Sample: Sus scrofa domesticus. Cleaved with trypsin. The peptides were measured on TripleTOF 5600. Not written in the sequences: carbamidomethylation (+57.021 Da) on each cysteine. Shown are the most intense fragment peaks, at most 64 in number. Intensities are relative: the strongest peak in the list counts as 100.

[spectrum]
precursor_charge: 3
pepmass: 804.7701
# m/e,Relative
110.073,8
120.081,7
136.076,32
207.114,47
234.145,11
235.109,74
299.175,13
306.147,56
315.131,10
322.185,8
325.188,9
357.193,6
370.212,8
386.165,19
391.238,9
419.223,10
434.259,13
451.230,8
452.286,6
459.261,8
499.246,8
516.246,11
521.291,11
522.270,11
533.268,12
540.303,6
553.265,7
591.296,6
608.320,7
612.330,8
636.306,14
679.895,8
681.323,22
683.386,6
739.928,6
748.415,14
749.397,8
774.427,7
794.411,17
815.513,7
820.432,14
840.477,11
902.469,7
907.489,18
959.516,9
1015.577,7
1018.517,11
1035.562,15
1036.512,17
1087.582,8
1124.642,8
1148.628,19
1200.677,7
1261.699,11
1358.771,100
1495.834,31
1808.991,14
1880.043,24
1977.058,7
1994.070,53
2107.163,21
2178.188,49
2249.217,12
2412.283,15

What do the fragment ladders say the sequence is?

The precursor ion (m/z 804.7701, charge 3+) has a neutral mass of 2411.288 Da.

Starting from water plus a proton (19.018), the y series reads from the C-terminus:
y2 234.145: +215.127 = tentatively K + S, order unknown
y4 434.259: +200.114 = tentatively L/I + S, or T + V, order unknown
y5 521.291: +87.032 = S
y6 681.323: +160.032 = C(+57.02)
y7 794.411: +113.088 = L/I
y8 907.489: +113.078 = L/I
y9 1035.562: +128.073 = Q
y10 1148.628: +113.066 = L/I
y11 1261.699: +113.071 = L/I
y12 1358.771: +97.072 = P
y13 1495.834: +137.063 = H
y(n) 1808.991: +313.157 = a gap of unknown composition
y(n) 1880.043: +71.052 = A
y(n) 1994.070: +114.027 = N
y(n) 2107.163: +113.093 = L/I
y(n) 2178.188: +71.025 = A
y(n) 2249.217: +71.029 = A
Beyond the last y ion, up to the whole peptide (MH+): 163.08 = Y

b ladder (N-terminus first), start = proton (1.007):
b2 235.109: +234.102 = tentatively A + Y, or F + S, or H + P, order unknown
b3 306.147: +71.038 = A
b4 419.223: +113.076 = L/I
b5 533.268: +114.045 = N

That gives YAALNA[gap 313.157]HPLLQLLCS[gap 200.114][gap 215.127]; these steps do not settle the rest. Leu and Ile weigh the same, so both are written L.

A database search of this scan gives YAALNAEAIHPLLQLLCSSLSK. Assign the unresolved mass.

EAI weighs 313.164, for the gap of 313.157.
SL weighs 200.116, for the gap of 200.114.
SK weighs 215.127, for the gap of 215.127.
Its calculated mass is 2411.288 Da, and the precursor gives 2411.288.

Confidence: 0.99
Marked peaks: 1358.771 [y12], 235.109 [b2], 306.147 [b3], 1994.070 [y18], 2178.188 [y20], 207.114 [a2], 136.076 [imm(Y)], 1495.834 [y13], 1880.043 [y17], 681.323 [y6], 2107.163 [y19], 1148.628 [y10], 386.165 [NAEA internal], 907.489 [y8], 794.411 [y7], 1036.512 [b10-H2O], 1035.562 [y9], 2412.283 [precursor], 748.415 [y13++], 1808.991 [y16], 434.259 [y4], 2249.217 [y21], 533.268 [b5], 1261.699 [y11], 1018.517 [y9-NH3], 840.477 [y15++], 234.145 [y2], 516.246 [b5-NH3], 521.291 [y5], 315.131 [NAE internal], 419.223 [b4], 322.185 [AIH internal], 451.230 [EAIH internal], 679.895 [y12++], 110.073 [imm(H)], 1977.058 [y18-NH3], 452.286 [PLLQ internal]